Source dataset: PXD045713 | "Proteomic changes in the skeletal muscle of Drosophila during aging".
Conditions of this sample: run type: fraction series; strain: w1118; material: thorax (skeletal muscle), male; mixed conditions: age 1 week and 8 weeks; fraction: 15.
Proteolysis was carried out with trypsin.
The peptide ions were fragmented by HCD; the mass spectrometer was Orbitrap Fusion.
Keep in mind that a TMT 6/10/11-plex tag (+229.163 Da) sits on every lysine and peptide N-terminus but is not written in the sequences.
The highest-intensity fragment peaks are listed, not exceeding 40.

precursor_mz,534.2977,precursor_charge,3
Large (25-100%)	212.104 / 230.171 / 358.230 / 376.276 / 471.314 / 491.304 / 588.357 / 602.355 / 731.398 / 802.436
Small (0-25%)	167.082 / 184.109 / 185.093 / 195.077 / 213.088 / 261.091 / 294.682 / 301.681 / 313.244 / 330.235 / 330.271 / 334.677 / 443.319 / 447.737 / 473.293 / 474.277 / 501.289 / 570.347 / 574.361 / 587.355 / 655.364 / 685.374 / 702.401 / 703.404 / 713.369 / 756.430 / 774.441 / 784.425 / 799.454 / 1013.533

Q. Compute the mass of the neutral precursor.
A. A neutral mass of 1599.871 Da follows from (m/z − 1.00728) × 3.

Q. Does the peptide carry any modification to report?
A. No reportable modification.

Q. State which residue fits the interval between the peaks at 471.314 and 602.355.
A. The match is methionine (M): gap 131.041, residue mass 131.040.

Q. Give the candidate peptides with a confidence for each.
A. QIMEAPNPDK (very high, 99%)

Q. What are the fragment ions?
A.
internal-PN-CO 184.109
internal-PD-CO 185.093
internal-PN 212.104
internal-PD 213.088
intact tag 230.171
internal-ME 261.091
y(3)++ 294.682
a(1) 330.235
b(1) 358.230
y(1) 376.276
a(2) 443.319
b(2) 471.314
y(2)-H2O 473.293
y(2)-NH3 474.277
y(2) 491.304
y(3)-H2O 570.347
a(3) 574.361
y(3) 588.357
b(3) 602.355
y(4)-NH3 685.374
y(4) 702.401
a(4) 703.404
b(4) 731.398
a(5) 774.441
b(5)-H2O 784.425
y(5) 799.454
b(5) 802.436
b(7) 1013.533

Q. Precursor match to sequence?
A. Referenced to the computed m/z of 534.2972, the error is +1.0 ppm.